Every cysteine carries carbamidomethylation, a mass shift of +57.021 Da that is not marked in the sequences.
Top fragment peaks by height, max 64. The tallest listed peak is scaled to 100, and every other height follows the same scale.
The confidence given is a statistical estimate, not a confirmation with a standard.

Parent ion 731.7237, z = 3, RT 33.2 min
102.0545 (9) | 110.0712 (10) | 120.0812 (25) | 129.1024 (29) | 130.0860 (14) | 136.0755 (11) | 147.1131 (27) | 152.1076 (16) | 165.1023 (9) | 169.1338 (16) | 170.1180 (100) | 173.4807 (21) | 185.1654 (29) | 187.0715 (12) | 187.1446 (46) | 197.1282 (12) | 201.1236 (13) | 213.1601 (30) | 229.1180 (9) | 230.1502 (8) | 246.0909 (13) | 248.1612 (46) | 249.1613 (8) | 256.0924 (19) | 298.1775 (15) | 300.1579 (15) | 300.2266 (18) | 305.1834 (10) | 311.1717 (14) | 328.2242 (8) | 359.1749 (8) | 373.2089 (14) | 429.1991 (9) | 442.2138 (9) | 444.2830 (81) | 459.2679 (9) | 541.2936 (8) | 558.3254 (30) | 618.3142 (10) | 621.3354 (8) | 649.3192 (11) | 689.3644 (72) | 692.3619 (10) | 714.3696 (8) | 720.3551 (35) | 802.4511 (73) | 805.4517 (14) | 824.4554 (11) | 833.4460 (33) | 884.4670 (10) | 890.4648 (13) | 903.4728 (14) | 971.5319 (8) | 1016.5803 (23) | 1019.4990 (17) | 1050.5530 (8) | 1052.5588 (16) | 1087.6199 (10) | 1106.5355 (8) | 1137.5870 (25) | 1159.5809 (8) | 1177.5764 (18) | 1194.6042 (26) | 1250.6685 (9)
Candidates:
1) KYIEDAIGESAK(+86.04)LMNPVTK	90%
PTMs: hydroxyisobutyrylation on K12 | Backbone bonds with an ion: 13 of 18 | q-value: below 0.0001 | Protein match: Vesicular glutamate transporter 1 (Slc17a7, Q3TXX4) | Location: 272-290 | Organism: Mus musculus | Precursor neutral mass: 2192.149 Da | Order not fixed by the main ion series: K1-D5, P16-V17
Fragment ions: 147.11 is y1+ | 248.16 is y2+ | 444.28 is y4+ | 558.33 is y5+ | 689.36 is y6+ | 802.45 is y7+ | 1016.58 is y8+ | 1087.62 is y9+ | 649.32 is b5+ | 720.36 is b6+ | 833.45 is b7+ | 890.46 is b8+ | 1019.50 is b9+ | 1106.54 is b10+ | 1177.58 is b11+ | 129.10 is y1-H2O+ | 130.09 is y1-NH3+ | 230.15 is y2-H2O+ | 541.29 is y5-NH3+ | 692.36 is a6+ | 805.45 is a7+ | 169.13 is internal-PV-CO | 187.07 is internal-DA | 197.13 is internal-PV | 201.12 is internal-VT | 246.09 is internal-MN | 298.18 is internal-PVT | 300.16 is internal-DAI | 300.23 is internal-K(+86.04)L-CO | 311.17 is internal-NPV | 328.22 is internal-K(+86.04)L | 359.17 is internal-LMN | 373.21 is internal-SAK(+86.04) | 429.20 is internal-IEDA | 442.21 is internal-MNPV | 459.27 is internal-K(+86.04)LM | 102.05 is immonium E | 136.08 is immonium Y

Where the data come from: The sample is from Mus musculus. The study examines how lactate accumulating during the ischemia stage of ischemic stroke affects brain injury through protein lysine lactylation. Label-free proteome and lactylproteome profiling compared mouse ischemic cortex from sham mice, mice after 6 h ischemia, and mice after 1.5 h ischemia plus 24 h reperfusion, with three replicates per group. The digest was prepared with trypsin. Run on Q Exactive Plus, fragmented with HCD.